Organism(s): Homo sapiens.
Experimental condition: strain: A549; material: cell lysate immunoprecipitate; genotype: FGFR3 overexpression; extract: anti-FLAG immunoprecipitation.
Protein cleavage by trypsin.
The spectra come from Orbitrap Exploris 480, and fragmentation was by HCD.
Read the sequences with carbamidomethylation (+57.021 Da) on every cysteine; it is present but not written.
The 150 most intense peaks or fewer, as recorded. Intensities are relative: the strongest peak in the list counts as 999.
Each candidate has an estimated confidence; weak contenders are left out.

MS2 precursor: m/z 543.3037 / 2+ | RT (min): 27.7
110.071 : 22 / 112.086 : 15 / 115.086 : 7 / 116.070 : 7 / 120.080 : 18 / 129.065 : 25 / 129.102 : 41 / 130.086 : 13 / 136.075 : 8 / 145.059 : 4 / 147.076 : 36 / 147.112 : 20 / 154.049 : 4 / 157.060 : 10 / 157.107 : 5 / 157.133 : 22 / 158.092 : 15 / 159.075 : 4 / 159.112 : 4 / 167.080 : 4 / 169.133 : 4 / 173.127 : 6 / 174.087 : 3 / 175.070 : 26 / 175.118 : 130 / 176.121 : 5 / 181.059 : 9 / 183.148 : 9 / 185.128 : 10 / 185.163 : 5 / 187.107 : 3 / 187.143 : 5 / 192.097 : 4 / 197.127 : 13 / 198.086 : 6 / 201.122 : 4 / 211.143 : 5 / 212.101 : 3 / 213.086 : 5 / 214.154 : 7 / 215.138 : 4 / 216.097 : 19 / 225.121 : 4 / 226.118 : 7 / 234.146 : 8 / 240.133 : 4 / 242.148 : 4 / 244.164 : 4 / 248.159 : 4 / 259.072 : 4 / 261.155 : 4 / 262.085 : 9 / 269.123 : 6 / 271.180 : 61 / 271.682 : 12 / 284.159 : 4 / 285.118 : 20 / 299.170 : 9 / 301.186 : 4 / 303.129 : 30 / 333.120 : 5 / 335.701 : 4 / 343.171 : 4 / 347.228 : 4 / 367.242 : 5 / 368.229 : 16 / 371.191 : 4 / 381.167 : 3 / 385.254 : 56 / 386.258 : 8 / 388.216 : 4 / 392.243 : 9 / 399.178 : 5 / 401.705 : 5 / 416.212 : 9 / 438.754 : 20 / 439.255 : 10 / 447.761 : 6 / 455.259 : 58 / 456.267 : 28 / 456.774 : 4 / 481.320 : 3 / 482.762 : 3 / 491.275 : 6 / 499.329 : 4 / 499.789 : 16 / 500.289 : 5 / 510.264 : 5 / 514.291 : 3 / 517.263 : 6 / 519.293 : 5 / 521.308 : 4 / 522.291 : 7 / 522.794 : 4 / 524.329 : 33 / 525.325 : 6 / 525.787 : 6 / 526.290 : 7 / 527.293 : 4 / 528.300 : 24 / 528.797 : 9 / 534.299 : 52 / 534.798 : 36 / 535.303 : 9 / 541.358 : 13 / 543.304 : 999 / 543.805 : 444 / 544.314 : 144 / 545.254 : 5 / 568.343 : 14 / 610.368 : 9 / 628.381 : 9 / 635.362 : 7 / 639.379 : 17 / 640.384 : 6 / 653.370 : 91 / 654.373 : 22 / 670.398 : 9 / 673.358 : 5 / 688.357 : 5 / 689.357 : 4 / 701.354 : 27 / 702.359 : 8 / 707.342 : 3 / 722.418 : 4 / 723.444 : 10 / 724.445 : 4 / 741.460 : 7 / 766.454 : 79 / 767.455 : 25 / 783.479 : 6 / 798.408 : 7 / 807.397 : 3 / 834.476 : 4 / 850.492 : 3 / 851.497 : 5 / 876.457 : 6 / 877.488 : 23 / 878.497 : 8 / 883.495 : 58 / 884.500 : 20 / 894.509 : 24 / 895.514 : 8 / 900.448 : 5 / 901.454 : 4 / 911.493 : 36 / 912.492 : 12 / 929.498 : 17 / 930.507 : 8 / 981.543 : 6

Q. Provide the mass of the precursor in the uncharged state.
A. That works out to 1084.593 Da: (m/z − 1.00728) × 2.

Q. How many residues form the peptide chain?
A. It contains 9 residues.

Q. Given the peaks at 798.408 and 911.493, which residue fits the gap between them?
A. Spacing 113.085 -> leucine or isoleucine (L/I), residue mass 113.084.

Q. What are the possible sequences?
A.
1. SSQIERPIR (confidence 99%)

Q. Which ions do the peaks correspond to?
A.
| m/z | ion |
|---|---|
| 112.09 | imm. R-NH3 |
| 147.08 | a2 |
| 157.06 | b2-H2O |
| 157.11 | y1-H2O |
| 158.09 | y1-NH3 |
| 175.07 | b2 |
| 175.12 | y1 |
| 176.12 | y1 isotope |
| 183.15 | int. PI-CO |
| 198.09 | int. SQ-H2O |
| 211.14 | int. PI |
| 214.15 | int. QI-CO |
| 216.10 | int. SQ |
| 242.15 | int. QI |
| 271.18 | y4++ |
| 271.68 | y4++ isotope |
| 285.12 | b3-H2O |
| 303.13 | b3 |
| 335.70 | y5++ |
| 367.24 | y3-H2O |
| 368.23 | y3-NH3 |
| 371.19 | int. QIE |
| 385.25 | y3 |
| 386.26 | y3 isotope |
| 388.22 | a4 |
| 392.24 | y6++ |
| 416.21 | b4 |
| 447.76 | y7-NH3++ |
| 491.28 | y8-NH3++ |
| 499.79 | y8++ |
| 500.29 | y8++ isotope |
| 517.26 | a5 |
| 524.33 | y4-NH3 |
| 527.29 | int. QIER |
| 534.30 | precursor-H2O++ |
| 534.80 | precursor-H2O++ isotope |
| 535.30 | precursor-H2O++ 2nd isotope |
| 541.36 | y4 |
| 543.30 | precursor++ |
| 543.81 | precursor++ isotope |
| 545.25 | b5 |
| 653.37 | y5-NH3 |
| 654.37 | y5-NH3 isotope |
| 670.40 | y5 |
| 673.36 | a6 |
| 701.35 | b6 |
| 702.36 | b6 isotope |
| 766.45 | y6-NH3 |
| 767.46 | y6-NH3 isotope |
| 783.48 | y6 |
| 798.41 | b7 |
| 883.50 | a8 |
| 884.50 | a8 isotope |
| 894.51 | y7-NH3 |
| 895.51 | y7-NH3 isotope |
| 911.49 | b8 |
| 912.49 | b8 isotope |
| 981.54 | y8-NH3 |

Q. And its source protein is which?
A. U5 small nuclear ribonucleoprotein 200 kDa helicase (SNRNP200, O75643), residues 1478 to 1486.